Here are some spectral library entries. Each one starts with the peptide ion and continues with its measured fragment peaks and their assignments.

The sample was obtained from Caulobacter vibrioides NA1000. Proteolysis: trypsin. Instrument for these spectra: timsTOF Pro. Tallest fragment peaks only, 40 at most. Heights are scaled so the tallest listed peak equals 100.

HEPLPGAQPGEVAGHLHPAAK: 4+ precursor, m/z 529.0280
477.247;100 = b4|1283.686;99 = y13|
702.359;66 = b7|631.326;53 = b6|
830.465;38 = y8|386.239;38 = y4|
533.775;36|267.106;30 = b2|
901.499;27 = y9|673.363;25|
523.294;23 = y5|383.197;20|
755.396;20|226.117;18 = internal QP|
830.419;16 = b8|355.197;16|
365.222;16|698.359;15|
516.285;14|379.200;12|
944.448;12|354.174;12 = internal PGAQ|
720.393;12|773.436;11 = y7|
697.878;11|501.289;11|
593.819;11 = y12²⁺|679.821;10|
1000.568;10 = y10|436.252;10 = internal PLPGA|
449.260;10|565.308;10 = y11²⁺|
802.439;10|428.901;10|
381.665;9|446.233;9|
801.393;9|391.184;9|
429.206;9|465.253;9
Conf.: 99%

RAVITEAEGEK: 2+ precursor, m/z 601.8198
1202.638;100 = precursor|870.464;3 = b8|
1185.628;3|1056.529;3 = b10|
741.426;3 = b7|670.390;3 = b6|
333.176;2 = y3|927.492;2 = b9|
593.316;2 = precursor-H2O²⁺ isotope|533.254;1 = y5|
592.815;1 = precursor-H2O²⁺
Conf.: 99%

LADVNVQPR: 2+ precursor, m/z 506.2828
827.437;100 = y7|613.339;92 = y5|
712.408;52 = y6|898.470;50 = y8|
300.155;27 = b3|499.299;25 = y4|
400.230;18 = y3|624.308;13|
272.170;10 = y2|596.311;9 = y5-NH3|
371.230;7|329.145;7 = internal DVN|
810.407;7 = y7-NH3|487.265;6|
255.144;6 = y2-NH3|499.248;5|
723.369;5 = b7-NH3|600.344;5|
747.416;4|809.432;3 = y7-H2O|
383.201;3 = y3-NH3|907.453;3|
450.245;3|366.179;3|
763.432;3|612.334;3 = b6|
513.256;3|579.288;3|
399.229;2|695.382;2 = y6-NH3|
881.446;2 = y8-NH3|895.455;2|
838.416;2|428.216;2 = internal DVNV|
342.178;2 = internal NVQ|365.190;2|
405.707;2 = y7-NH3²⁺|499.271;2|
595.332;2|880.468;2 = y8-H2O
Conf.: 99%

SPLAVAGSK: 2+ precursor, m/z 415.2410
532.307;100 = y6|645.393;88 = y7|
362.202;55 = y4|461.271;45 = y5|
586.294;38|683.347;25|
457.251;24|742.442;22 = y8|
291.165;18 = y3|386.213;11|
280.165;10 = b3-H2O|234.144;7 = y2|
514.297;6 = y6-H2O|568.278;6|
282.181;6 = internal PLA|368.209;6|
343.180;5|256.129;5|
298.140;5|355.193;5|
742.431;5|627.381;5 = y7-H2O|
284.196;5 = internal LAV|341.220;4|
369.189;4|352.158;4|
497.272;4|298.177;4 = b3|
358.211;3|273.153;3 = y3-H2O|
326.186;3|313.184;3|
344.195;3 = y4-H2O|254.146;2|
269.124;2|324.185;2|
400.217;2|443.260;2 = y5-H2O|
327.165;2|382.255;2
Conf.: 99%

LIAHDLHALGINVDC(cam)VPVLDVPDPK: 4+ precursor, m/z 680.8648
1041.583;100 = b10|979.544;64 = y9|
635.355;60 = b12²⁺ isotope|634.859;53 = b12²⁺|
456.244;53 = y4|1482.805;39 = b14|
425.241;37 = internal PVLD|1551.836;33|
663.384;31 = b6|1367.778;31 = b13|
783.424;29 = y7|670.345;24 = y6|
736.383;24|871.479;23 = b8|
1155.664;21 = b11 isotope|1154.662;20 = b11|
1641.828;19|564.848;18|
400.725;18 = b7²⁺|872.499;15|
525.311;15|883.505;14|
800.439;14 = b7|984.557;13 = b9|
776.907;12|563.839;12|
578.812;11|490.772;10|
524.305;10 = internal PVLDV|381.208;9|
499.266;9|329.180;9|
386.724;9|555.307;9|
244.165;8 = y2|808.935;8|
437.277;8|512.616;8|
825.952;8|229.115;7
Conf.: 99%